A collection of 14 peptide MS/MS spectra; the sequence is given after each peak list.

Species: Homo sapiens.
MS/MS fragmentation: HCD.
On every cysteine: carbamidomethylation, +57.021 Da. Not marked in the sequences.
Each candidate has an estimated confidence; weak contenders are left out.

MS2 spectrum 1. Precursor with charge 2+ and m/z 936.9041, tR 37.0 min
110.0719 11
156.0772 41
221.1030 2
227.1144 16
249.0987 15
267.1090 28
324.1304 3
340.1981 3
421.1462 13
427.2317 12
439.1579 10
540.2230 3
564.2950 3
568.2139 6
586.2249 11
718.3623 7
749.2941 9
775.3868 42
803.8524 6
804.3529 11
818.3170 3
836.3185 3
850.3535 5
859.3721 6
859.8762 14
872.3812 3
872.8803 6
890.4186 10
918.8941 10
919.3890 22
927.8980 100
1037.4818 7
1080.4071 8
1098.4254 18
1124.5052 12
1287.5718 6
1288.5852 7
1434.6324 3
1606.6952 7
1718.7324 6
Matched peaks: 927.8980 parent-H2O++ | 775.3868 y8 | 156.0772 y1 | 267.1090 b2 | 1098.4254 b9 | 227.1144 y2 | 249.0987 b2-H2O | 421.1462 b4-H2O | 427.2317 y4 | 1124.5052 y11 | 586.2249 b5 | 804.3529 y15++ isotope | 110.0719 immonium H | 890.4186 y9 | 439.1579 b4 | 749.2941 b6 | 1080.4071 b9-H2O | 1606.6952 y15 | 1288.5852 y12 isotope | 1037.4818 y10 | 718.3623 y7 | 1287.5718 y12 | 568.2139 b5-H2O | 803.8524 y15++ | 872.8803 y16++ isotope | 859.3721 b16++ | 850.3535 b16-H2O++ | 872.3812 y16++ | 564.2950 y5 | 340.1981 y3 | 836.3185 b7 | 818.3170 b7-H2O | 1434.6324 y13 | 324.1304 b3
Peptide matches:
1) EHGDFYSFDGPGHSLAH | firm, 99%
PTMs: none; Formula: C84H109N23O27; Source protein: Stromelysin-2 (MMP10, P09238); Species: Homo sapiens

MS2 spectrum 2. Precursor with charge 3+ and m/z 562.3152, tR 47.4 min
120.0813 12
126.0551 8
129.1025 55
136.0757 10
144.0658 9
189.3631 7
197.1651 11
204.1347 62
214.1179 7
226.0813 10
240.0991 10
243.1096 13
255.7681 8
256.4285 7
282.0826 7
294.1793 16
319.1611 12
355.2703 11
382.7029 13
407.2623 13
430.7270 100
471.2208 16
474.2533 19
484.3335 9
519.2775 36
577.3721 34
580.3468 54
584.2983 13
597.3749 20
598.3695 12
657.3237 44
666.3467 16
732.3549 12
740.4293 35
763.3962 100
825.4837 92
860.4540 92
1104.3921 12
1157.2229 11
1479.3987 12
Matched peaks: 430.7270 y8++ | 763.3962 y7 | 825.4837 b7 | 860.4540 y8 | 204.1347 y2 | 129.1025 y1-H2O | 580.3468 b5-NH3 | 657.3237 y12-NH3++ | 519.2775 y5 | 597.3749 b5 | 666.3467 y6 | 471.2208 internal-QNLD | 243.1096 internal-QN | 319.1611 y3 | 120.0813 immonium F | 355.2703 b3
Peptide matches:
1) KILQNLDPPFSIDGK | firm, 99%
PTMs: none; Formula: C77H125N19O23; Source protein: RNA-binding protein 6 (RBM6, P78332); Species: Homo sapiens

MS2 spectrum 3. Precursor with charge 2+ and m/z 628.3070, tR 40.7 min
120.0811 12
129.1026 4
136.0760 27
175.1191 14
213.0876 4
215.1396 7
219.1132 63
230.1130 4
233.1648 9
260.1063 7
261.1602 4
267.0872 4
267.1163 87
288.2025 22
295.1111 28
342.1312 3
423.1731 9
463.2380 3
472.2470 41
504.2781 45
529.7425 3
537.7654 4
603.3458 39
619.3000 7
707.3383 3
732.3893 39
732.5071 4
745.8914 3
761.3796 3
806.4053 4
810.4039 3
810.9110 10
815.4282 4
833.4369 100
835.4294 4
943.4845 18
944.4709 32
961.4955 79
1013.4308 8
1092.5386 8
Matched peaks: 833.4369 y7 | 267.1163 a2 | 961.4955 y8 | 504.2781 y4 | 472.2470 y8-H2O++ | 732.3893 y6 | 603.3458 y5 | 944.4709 y8-NH3 | 295.1111 b2 | 136.0760 immonium Y | 288.2025 y2 | 943.4845 y8-H2O | 175.1191 y1 | 423.1731 b3 | 1092.5386 y9 | 260.1063 internal-MQ | 619.3000 parent-H2O++ | 537.7654 y9-H2O++ | 815.4282 y7-H2O | 230.1130 internal-QT
Peptide matches:
1) YMQTEVSELR | firm, 99%
PTMs: none; Formula: C53H86N14O19S; Source protein: Apoptosis-inducing factor 3 (AIFM3, Q96NN9); Species: Homo sapiens

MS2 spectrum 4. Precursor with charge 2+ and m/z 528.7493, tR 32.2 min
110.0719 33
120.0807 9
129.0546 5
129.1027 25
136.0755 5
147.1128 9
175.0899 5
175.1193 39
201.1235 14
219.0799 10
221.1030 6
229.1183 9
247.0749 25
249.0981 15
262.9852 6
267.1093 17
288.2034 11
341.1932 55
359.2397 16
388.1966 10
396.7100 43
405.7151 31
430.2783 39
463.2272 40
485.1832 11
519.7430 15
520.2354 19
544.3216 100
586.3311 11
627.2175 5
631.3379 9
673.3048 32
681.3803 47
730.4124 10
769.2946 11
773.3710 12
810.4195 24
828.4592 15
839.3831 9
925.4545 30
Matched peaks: 544.3216 y5 | 341.1932 y6++ | 681.3803 y6 | 396.7100 y7-H2O++ | 463.2272 y8++ | 430.2783 y4 | 175.1193 y1 | 110.0719 immonium H | 405.7151 y7++ | 925.4545 y8 | 247.0749 b2 | 810.4195 y7 | 520.2354 parent-NH3++ | 267.1093 internal-EH | 359.2397 y3 | 519.7430 parent-H2O++ | 249.0981 internal-EH-H2O | 288.2034 y2 | 769.2946 b7 | 219.0799 a2 | 627.2175 b5
Peptide matches:
1) MDEHNAALR | firm, 99%
PTMs: none; Formula: C42H69N15O15S; Source protein: G-protein coupled receptor family C group 5 member B (GPRC5B, Q9NZH0); Species: Homo sapiens

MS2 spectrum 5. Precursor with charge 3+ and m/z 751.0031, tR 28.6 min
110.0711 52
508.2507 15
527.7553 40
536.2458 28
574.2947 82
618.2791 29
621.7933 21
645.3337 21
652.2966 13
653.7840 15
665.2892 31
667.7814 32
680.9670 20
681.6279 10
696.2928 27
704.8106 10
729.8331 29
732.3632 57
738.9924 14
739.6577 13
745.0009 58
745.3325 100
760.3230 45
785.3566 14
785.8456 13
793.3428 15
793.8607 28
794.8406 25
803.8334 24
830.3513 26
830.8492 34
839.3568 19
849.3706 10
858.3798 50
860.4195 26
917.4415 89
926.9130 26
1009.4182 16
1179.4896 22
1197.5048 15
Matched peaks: 745.3325 parent-NH3+++ | 917.4415 y10 | 574.2947 y6 | 745.0009 parent-H2O+++ | 732.3632 y8 | 110.0711 immonium H | 858.3798 y17++ | 760.3230 b14++ | 527.7553 y11++ | 830.8492 b16-NH3++ | 667.7814 b12++ | 665.2892 b6 | 729.8331 y15++ | 536.2458 b5 | 793.8607 y16++ | 696.2928 b13++ | 830.3513 b16-H2O++ | 926.9130 y18++ | 860.4195 y9 | 794.8406 b15-H2O++ | 803.8334 b15++ | 1179.4896 b11-H2O | 621.7933 y13++ | 645.3337 y7 | 680.9670 y20+++ | 839.3568 b16++ | 1009.4182 b9 | 508.2507 a5 | 1197.5048 b11 | 793.3428 b7 | 785.3566 y16-NH3++ | 849.3706 y17-H2O++
Peptide matches:
1) [Gln->pyro-Glu]-QVSTHEQSESTHGQSAPSTGGR | firm, 99%
PTMs: cyclisation to pyroglutamate on the N-terminus; Formula: C89H139N31O38; Source protein: Filaggrin (FLG, P20930); Species: Homo sapiens

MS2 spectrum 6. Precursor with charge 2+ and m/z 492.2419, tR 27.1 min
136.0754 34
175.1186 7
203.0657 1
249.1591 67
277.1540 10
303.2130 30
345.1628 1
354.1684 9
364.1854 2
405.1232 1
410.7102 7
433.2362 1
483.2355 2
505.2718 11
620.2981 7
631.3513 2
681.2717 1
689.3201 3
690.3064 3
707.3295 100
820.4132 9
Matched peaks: 707.3295 y6 | 249.1591 a2 | 136.0754 immonium Y | 303.2130 y2 | 505.2718 y4 | 277.1540 b2 | 820.4132 y7 | 354.1684 y6++ | 620.2981 y5 | 175.1186 y1 | 410.7102 y7++ | 689.3201 y6-H2O | 690.3064 y6-NH3 | 483.2355 parent-H2O++ | 364.1854 b3 | 405.1232 internal-SDSD | 345.1628 y6-H2O++ | 203.0657 internal-SD | 681.2717 b6
Peptide matches:
1) YISDSDKR | firm, 99%
PTMs: none; Formula: C41H66N12O16; Source protein: Recombining binding protein suppressor of hairless (RBPJ, Q06330); Species: Homo sapiens

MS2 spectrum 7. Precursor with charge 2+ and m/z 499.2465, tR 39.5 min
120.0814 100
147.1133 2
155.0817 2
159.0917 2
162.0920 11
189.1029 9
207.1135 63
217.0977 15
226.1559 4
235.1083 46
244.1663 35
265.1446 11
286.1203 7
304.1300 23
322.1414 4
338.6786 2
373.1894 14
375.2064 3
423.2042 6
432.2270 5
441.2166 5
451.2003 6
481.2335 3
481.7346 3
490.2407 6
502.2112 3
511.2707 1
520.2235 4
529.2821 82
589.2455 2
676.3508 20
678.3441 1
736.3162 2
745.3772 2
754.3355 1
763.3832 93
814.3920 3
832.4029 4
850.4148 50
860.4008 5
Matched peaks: 120.0814 immonium F | 763.3832 y7 | 529.2821 y5 | 207.1135 a2 | 850.4148 y8 | 235.1083 b2 | 244.1663 y2 | 304.1300 b3-H2O | 676.3508 y6 | 217.0977 b2-H2O | 373.1894 y7-H2O++ | 265.1446 y5++ | 286.1203 internal-PGM | 490.2407 parent-H2O++ | 451.2003 b4-H2O | 432.2270 y4 | 226.1559 y2-H2O | 322.1414 b3 | 832.4029 y8-H2O | 375.2064 y3 | 147.1133 y1 | 745.3772 y7-H2O | 736.3162 b7-H2O | 338.6786 y6++ | 155.0817 internal-PG
Peptide matches:
1) FSSFPGMPK | firm, 99%
PTMs: none; Formula: C47H68N10O12S; Source protein: Stromelysin-2 (MMP10, P09238); Species: Homo sapiens

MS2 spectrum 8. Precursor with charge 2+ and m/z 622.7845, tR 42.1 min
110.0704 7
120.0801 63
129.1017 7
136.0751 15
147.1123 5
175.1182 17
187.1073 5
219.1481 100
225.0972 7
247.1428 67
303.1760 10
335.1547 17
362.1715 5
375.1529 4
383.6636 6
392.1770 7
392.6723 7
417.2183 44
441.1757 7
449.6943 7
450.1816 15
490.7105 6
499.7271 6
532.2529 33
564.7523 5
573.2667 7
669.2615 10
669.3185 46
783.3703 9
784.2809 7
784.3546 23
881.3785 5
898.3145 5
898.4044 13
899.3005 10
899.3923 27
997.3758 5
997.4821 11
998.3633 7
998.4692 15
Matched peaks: 219.1481 a2 | 247.1428 b2 | 120.0801 immonium F | 417.2183 y3 | 175.1182 y1 | 335.1547 y5++ | 450.1816 y7++ | 303.1760 y2 | 110.0704 immonium H | 441.1757 y7-H2O++ | 392.6723 y6++ | 490.7105 y8-H2O++ | 383.6636 y6-H2O++ | 362.1715 internal-FVD
Peptide matches:
1) VFVDN[Deamidated]HDNQR | firm, 99%
PTMs: deamidation on N5; Formula: C52H77N17O19

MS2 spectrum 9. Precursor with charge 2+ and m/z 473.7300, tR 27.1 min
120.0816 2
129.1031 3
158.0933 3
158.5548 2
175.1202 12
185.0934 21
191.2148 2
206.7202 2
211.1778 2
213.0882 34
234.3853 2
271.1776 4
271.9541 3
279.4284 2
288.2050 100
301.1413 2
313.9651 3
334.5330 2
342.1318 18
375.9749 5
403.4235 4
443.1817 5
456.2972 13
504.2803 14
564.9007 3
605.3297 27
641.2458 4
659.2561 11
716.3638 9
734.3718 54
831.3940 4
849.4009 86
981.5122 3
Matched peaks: 288.2050 y2 | 849.4009 y7 | 734.3718 y6 | 213.0882 b2 | 605.3297 y5 | 185.0934 a2 | 342.1318 b3 | 504.2803 y4 | 175.1202 y1 | 659.2561 b6 | 716.3638 y6-H2O | 443.1817 b4 | 271.1776 y2-NH3 | 641.2458 b6-H2O | 831.3940 y7-H2O | 158.0933 y1-NH3
Peptide matches:
1) PDETTDLR | firm, 99%
PTMs: none; Formula: C38H63N11O17; Source protein: Serpin B6 (SERPINB6, P35237); Species: Homo sapiens

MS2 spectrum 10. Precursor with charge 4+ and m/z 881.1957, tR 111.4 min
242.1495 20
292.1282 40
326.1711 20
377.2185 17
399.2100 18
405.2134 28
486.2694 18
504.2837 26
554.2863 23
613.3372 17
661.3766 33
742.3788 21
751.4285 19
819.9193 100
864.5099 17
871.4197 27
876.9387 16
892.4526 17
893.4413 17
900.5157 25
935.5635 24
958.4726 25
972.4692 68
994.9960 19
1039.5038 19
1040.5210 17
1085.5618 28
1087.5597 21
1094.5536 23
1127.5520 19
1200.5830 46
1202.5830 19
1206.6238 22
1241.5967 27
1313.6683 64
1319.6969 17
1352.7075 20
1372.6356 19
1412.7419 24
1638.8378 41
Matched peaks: 819.9193 y14++ | 972.4692 y8 | 1313.6683 y11 | 1200.5830 y10 | 1638.8378 y14 | 292.1282 b3 | 1085.5618 y9 | 405.2134 b4 | 871.4197 y7 | 504.2837 b5 | 958.4726 y16++ | 1412.7419 y12 | 742.3788 y6 | 326.1711 internal-PEV | 242.1495 internal-IQ | 1039.5038 y27+++ | 399.2100 y3 | 486.2694 b5-H2O | 613.3372 y5 | 377.2185 a4 | 876.9387 y15++
Peptide matches:
1) SFGLVIQQVFDNGSIYNPEVLDITEETLHSR picked at isotope +1 | good, 85%
2) none of these | speculative, 15%
PTMs: none; Formula: C157H242N40O52; Source protein: Large ribosomal subunit protein uL10 (RPLP0, P05388); Species: Homo sapiens

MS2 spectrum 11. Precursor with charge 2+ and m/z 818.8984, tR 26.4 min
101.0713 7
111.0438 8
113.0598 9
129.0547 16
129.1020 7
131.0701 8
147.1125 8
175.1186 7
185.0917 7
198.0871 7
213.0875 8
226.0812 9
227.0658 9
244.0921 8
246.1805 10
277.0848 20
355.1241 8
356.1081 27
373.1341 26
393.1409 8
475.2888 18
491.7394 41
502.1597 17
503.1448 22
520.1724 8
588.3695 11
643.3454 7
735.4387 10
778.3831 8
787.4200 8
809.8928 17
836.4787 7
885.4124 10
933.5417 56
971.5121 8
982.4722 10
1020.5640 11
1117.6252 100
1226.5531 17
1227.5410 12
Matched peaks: 1117.6252 y10 | 933.5417 y8 | 356.1081 b3-NH3 | 373.1341 b3 | 503.1448 b4-NH3 | 277.0848 internal-EM[Oxidation] | 475.2888 y4 | 809.8928 parent-H2O++ | 502.1597 b4-H2O | 1020.5640 y9 | 588.3695 y5 | 246.1805 y2 | 735.4387 y6 | 226.0812 b2-H2O | 227.0658 b2-NH3 | 244.0921 b2 | 520.1724 b4 | 147.1125 y1 | 355.1241 b3-H2O | 101.0713 a1 | 185.0917 internal-PS | 643.3454 internal-PSPTFL | 129.1020 y1-H2O | 836.4787 y7
Peptide matches:
1) QDEM[Oxidation]PSPTFLTQVK | firm, 99%
PTMs: oxidation on M4; Formula: C71H113N17O25S; Source protein: Apolipoprotein C-II (APOC2, P02655); Species: Homo sapiens

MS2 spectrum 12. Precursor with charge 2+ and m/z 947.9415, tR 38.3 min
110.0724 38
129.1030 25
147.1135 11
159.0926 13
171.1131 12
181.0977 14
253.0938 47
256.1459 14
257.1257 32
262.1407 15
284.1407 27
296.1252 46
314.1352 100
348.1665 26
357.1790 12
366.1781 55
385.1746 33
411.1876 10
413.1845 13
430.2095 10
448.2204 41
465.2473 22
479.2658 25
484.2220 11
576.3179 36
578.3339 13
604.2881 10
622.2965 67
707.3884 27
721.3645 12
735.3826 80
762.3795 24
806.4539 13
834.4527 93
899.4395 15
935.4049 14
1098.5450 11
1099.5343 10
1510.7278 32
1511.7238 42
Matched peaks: 314.1352 b3 | 296.1252 b3-H2O | 1511.7238 y12 isotope | 448.2204 y3 | 110.0724 immonium H | 576.3179 y4 | 385.1746 b4 | 1510.7278 y12 | 129.1030 y1-H2O | 762.3795 y6 | 262.1407 y2 | 899.4395 y7 | 181.0977 b2-H2O | 413.1845 internal-PWE | 159.0926 immonium W | 171.1131 a2 | 357.1790 a4 | 484.2220 internal-APWE | 1098.5450 y9 | 147.1135 y1 | 430.2095 y3-H2O
Peptide matches:
1) PTDAPWEAQHADKWDK | firm, 99%
PTMs: none; Formula: C85H119N23O27; Source protein: Amine oxidase [flavin-containing] A (MAOA, P21397); Species: Homo sapiens

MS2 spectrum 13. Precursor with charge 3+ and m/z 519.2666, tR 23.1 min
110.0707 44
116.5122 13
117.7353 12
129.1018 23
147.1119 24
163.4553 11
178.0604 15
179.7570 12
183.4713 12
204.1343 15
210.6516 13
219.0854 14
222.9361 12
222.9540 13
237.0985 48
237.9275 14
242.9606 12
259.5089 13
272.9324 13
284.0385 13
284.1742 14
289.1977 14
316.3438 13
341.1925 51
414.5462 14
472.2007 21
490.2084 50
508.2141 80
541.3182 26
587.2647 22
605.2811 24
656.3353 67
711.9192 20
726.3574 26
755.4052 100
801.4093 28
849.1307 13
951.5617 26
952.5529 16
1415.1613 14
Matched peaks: 755.4052 y7 | 508.2141 b5 | 656.3353 y6 | 341.1925 y3 | 490.2084 b5-H2O | 237.0985 b2 | 110.0707 immonium H | 147.1119 y1 | 129.1018 y1-H2O | 204.1343 y2 | 219.0854 b2-H2O
Peptide matches:
1) [Acetyl]-GHPSSPPVVDTVHGK | firm, 99%
PTMs: acetylation on the N-terminus; Formula: C68H106N20O22; Source protein: Liver carboxylesterase 1 (CES1, P23141); Species: Homo sapiens

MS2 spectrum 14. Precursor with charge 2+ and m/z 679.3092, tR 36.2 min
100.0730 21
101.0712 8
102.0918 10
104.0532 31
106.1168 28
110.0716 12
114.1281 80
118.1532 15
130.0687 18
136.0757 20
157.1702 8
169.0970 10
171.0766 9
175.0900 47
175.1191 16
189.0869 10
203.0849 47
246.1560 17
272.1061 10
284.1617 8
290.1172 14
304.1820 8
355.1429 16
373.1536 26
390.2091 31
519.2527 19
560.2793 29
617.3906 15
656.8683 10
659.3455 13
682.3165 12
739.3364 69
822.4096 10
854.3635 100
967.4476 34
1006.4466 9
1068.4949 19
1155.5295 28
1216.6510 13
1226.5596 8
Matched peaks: 854.3635 y8 | 739.3364 y7 | 175.0900 a2 | 203.0849 b2 | 967.4476 y9 | 104.0532 immonium M | 390.2091 y4 | 1155.5295 y11 | 373.1536 b4-H2O | 136.0757 immonium Y | 1068.4949 y10 | 519.2527 y5 | 175.1191 y1 | 290.1172 b3 | 682.3165 y6 | 189.0869 internal-ST | 272.1061 b3-H2O | 171.0766 internal-ST-H2O | 1226.5596 y12
Peptide matches:
1) MASTIN[Deamidated]GYEGTGR | firm, 99%
PTMs: deamidation on N6; Formula: C55H88N16O22S; Source protein: RNA cytidine acetyltransferase (NAT10, Q9H0A0); Species: Homo sapiens